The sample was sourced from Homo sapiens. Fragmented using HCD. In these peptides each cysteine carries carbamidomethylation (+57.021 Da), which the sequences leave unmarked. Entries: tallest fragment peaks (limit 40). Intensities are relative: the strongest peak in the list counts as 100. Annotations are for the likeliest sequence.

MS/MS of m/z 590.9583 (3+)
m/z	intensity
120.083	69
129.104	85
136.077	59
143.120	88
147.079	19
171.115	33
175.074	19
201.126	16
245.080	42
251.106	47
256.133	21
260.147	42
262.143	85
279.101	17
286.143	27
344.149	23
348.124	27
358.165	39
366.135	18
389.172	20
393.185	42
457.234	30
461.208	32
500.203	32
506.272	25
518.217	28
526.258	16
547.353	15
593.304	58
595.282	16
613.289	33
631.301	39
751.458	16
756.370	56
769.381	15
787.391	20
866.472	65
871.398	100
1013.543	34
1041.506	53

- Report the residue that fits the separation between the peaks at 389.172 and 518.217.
  For a gap of 129.045, the match is glutamate (E), with residue mass 129.043.

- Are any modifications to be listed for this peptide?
  No, nothing to report.

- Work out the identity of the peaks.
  [(136.08, "immonium Y"), (143.12, "GI-CO internal"), (147.08, "a2"), (171.12, "GI internal"), (175.07, "b2"), (201.13, "SL internal"), (245.08, "DE internal"), (251.11, "YS internal"), (256.13, "b3-H2O"), (260.15, "MK internal"), (262.14, "y2"), (279.10, "DY internal"), (286.14, "GID internal"), (344.15, "VDE internal"), (348.12, "DYS-H2O internal"), (358.17, "DEL internal"), (366.14, "DYS internal"), (389.17, "b4"), (393.19, "y3"), (457.23, "VDEL internal"), (500.20, "b5-H2O"), (506.27, "y4"), (518.22, "b5"), (593.30, "y5"), (613.29, "b6-H2O"), (631.30, "b6"), (756.37, "y6"), (769.38, "b8-H2O"), (787.39, "b8"), (871.40, "y7"), (1041.51, "y9")]

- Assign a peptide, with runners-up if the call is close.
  {"SSVDELVGIDYSLMKD": 0.99}

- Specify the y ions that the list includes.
  y2, y3, y4, y5, y6, y7 and y9.

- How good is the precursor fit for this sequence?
  A theoretical m/z of 590.9537 puts the error at +7.7 ppm.

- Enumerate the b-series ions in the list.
  b2, b4, b5, b6 and b8.

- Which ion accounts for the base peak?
  The ion y7 accounts for m/z 871.398: the last 7 residues (DYSLMKD), charge 1+.